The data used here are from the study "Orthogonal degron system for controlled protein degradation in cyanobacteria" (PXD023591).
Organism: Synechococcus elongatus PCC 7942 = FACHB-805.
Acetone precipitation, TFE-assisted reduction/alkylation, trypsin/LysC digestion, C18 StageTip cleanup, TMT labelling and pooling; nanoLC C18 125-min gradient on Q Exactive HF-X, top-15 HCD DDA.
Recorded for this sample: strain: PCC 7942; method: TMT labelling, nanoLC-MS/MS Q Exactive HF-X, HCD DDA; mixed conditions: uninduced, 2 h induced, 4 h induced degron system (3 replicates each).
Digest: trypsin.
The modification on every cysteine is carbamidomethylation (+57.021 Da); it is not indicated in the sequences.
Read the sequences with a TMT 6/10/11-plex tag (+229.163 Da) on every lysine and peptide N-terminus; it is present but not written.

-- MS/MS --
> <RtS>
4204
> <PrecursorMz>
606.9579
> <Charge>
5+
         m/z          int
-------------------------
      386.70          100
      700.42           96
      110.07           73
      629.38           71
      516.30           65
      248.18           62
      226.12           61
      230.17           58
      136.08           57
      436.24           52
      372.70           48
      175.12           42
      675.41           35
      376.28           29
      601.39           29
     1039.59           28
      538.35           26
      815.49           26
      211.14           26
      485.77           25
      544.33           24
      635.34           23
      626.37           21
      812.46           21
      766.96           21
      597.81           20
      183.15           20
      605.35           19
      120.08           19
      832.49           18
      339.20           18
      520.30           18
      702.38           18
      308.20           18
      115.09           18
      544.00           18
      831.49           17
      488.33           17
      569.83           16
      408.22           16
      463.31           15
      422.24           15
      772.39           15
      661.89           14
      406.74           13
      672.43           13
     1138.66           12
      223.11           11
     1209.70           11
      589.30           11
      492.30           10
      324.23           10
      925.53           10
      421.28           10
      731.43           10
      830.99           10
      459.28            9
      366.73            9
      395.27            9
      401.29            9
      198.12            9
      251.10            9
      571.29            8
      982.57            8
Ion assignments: y1 +R (175.12), y3 +LI (401.29), y4 +H (538.35), y5 +H (675.41), y6 +H (812.46), y6++ (406.74), y8 +AV (982.57), y9 +G (1039.59), y9++ (520.30), y10 +V (1138.66), y10++ (569.83), y11 +A (1209.70), y11++ (605.35), y12++ +L (661.89), y14++ +PL (766.96), y15++ +P (815.49), y15+++ (544.00), b3 +TGA (459.28), b4 +G (516.30), b5 +L (629.38), b6 +A (700.42), b8 +PQ (925.53), a5 (601.39), a6 (672.43), internal IP-CO (183.15), internal PQ-CO (198.12), internal IP (211.14), internal SY-CO (223.11), internal PQ (226.12), internal SY (251.10), internal IPP (308.20), internal PLL (324.23), internal PQI (339.20), internal PLLA (395.27), internal IPPL (421.28), internal PQISY (589.30), internal PQISYI (702.38), immonium H (110.07), immonium Y (136.08), cleaved tag (230.17), y15+++ isotope (544.33)
Suggested sequence: TGAGLAPQISYIPPLLAVGAVHHHLIR (confidence 99%)
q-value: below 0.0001
Order not shown by the fragments: T1-A3, P7-Q8, I9-I12, P14-L15, A20-V21